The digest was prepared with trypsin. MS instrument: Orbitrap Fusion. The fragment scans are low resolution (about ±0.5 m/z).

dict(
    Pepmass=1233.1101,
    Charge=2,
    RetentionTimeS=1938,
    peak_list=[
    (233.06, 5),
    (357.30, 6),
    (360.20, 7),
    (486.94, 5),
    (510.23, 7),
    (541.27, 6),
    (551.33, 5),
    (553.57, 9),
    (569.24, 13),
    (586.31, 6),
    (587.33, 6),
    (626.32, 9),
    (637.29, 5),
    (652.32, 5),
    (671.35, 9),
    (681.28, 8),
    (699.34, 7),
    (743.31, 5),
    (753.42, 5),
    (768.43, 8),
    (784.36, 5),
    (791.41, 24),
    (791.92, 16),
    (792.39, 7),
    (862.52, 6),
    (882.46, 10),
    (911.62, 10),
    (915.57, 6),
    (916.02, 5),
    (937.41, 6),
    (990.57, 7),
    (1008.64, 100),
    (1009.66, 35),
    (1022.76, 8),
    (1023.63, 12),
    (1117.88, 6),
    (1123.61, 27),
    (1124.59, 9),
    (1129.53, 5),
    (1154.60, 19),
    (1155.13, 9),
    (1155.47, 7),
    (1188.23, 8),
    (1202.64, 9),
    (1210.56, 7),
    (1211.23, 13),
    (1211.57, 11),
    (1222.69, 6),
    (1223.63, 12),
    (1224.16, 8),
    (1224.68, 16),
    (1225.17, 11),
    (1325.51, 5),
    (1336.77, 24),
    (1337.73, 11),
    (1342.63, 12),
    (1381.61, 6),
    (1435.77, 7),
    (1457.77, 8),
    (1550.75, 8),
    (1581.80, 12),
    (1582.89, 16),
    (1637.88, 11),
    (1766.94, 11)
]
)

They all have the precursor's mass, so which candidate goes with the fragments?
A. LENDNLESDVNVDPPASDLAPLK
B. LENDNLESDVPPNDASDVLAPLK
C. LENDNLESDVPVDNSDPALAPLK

The answer is LENDNLESDVNVDPPASDLAPLK, option A.

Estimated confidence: high, 99%
Marked peaks: 541.27 -> y5 | 911.62 -> y9 | 1008.64 -> y10 | 1123.61 -> y11 | 1222.69 -> y12 | 1336.77 -> y13 | 1435.77 -> y14 | 1550.75 -> y15 | 1637.88 -> y16 | 1766.94 -> y17 | 586.31 -> b5 | 699.34 -> b6 | 915.57 -> b8 | 1129.53 -> b10 | 1342.63 -> b12 | 1457.77 -> b13 | 990.57 -> y10-H2O | 553.57 -> y11-H2O(2+) | 569.24 -> b5-NH3 | 681.28 -> b6-H2O | 1325.51 -> b12-NH3 | 671.35 -> a6 | 1224.16 -> p-H2O(2+) | 1009.66 -> y10 iso1 | 1124.59 -> y11 iso1 | 1337.73 -> y13 iso1